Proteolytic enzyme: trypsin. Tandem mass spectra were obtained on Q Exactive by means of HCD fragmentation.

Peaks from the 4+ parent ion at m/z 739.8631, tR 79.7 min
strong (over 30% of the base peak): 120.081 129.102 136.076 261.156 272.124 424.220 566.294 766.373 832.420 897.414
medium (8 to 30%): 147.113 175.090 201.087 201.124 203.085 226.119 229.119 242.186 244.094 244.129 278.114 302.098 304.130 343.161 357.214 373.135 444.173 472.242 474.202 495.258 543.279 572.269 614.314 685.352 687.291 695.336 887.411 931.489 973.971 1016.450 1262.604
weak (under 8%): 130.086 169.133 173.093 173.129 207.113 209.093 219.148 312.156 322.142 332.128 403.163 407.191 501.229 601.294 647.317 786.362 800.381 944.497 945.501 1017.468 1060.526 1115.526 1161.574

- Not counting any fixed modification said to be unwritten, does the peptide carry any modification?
  Modifications to report: none.

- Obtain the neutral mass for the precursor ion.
  2955.423 Da, i.e. (m/z − 1.00728) × 4.

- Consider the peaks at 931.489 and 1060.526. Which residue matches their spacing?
  Subtraction gives 129.037, which matches the residue mass of glutamate (E) (129.043).

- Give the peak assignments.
    147.113 y1
  261.156 y2
  424.220 y3
  495.258 y4
  566.294 y5
  695.336 y6
  766.373 y7
  897.414 y8
  242.186 b2
  357.214 b3
  472.242 b4
  543.279 b5
  614.314 b6
  685.352 b7
  832.420 b8
  931.489 b9
  1060.526 b10
  1161.574 b11
  973.971 b18++
  129.102 y1-H2O
  130.086 y1-NH3
  244.129 y2-NH3
  407.191 y3-NH3
  173.093 int. AE-CO
  173.129 int. TV-CO
  175.090 int. MA-CO
  201.087 int. AE
  201.124 int. TV
  203.085 int. MA
  229.119 int. VE
  244.094 int. QD
  272.124 int. AEA
  278.114 int. YN
  302.098 int. DDA
  332.128 int. MAE
  343.161 int. AEAA
  373.135 int. DDAA
  403.163 int. MAEA
  444.173 int. EDAQ
  120.081 Imm-F
  136.076 Imm-Y

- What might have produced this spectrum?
  LKDDAAAFVETVKEDAQDIMAEAAYNK
Match confidence: confident, 99%